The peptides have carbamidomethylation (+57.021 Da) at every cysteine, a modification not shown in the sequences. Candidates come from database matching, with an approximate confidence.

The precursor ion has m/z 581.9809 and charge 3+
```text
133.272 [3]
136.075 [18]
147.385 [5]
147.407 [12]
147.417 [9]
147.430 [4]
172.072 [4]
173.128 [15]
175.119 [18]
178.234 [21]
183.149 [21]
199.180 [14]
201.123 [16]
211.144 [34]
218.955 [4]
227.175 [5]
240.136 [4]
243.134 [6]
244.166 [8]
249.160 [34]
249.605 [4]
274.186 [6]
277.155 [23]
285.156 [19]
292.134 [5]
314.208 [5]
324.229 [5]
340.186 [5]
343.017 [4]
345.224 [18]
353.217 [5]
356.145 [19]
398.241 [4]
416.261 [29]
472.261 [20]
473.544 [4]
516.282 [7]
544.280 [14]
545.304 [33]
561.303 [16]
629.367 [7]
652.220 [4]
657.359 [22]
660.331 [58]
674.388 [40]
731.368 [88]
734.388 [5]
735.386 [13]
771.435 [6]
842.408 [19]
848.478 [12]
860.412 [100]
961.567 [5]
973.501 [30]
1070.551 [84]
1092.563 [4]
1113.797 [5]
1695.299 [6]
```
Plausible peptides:
1. LYIGNLPIEADEAAVR 0.99
PTMs: none
Molecular formula: C78H126N20O25
Calculated mass: 1742.9203 Da
Precursor mass error: +0.3 ppm
Intensity explained: 75%
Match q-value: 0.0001
Residues the ladder does not order: L1-Y2, I3-N5
Peak identities: 175.119: y1 +R | 274.186: y2 +V | 345.224: y3 +A | 416.261: y4 +A | 545.304: y5 +E | 660.331: y6 +D | 731.368: y7 +A | 860.412: y8 +E | 973.501: y9 +I | 1070.551: y10 +P | 734.388: y14++ | 277.155: b2 +LY | 561.303: b5 +IGN | 674.388: b6 +L | 771.435: b7 +P | 842.408: y8-H2O | 544.280: b5-NH3 | 657.359: b6-NH3 | 249.160: a2 | 172.072: GN internal | 183.149: LP-CO internal | 211.144: LP internal | 243.134: IE internal | 285.156: IGN internal | 324.229: LPI internal | 340.186: PIE internal | 398.241: IGNL internal | 136.075: immonium Y

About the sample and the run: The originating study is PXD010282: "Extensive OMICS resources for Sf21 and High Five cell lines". Organisms in this study: Spodoptera frugiperda and Trichoplusia ni. Sample conditions: strain: High Five; material: cells; extract: tryptic peptides, high pH reversed-phase prefractionated; method: MaxQuant Andromeda peak list, HCD FTMS. The enzyme used for digestion was trypsin. Peaks come from MaxQuant's processed lists, in which most multiply charged fragments are given as 1+.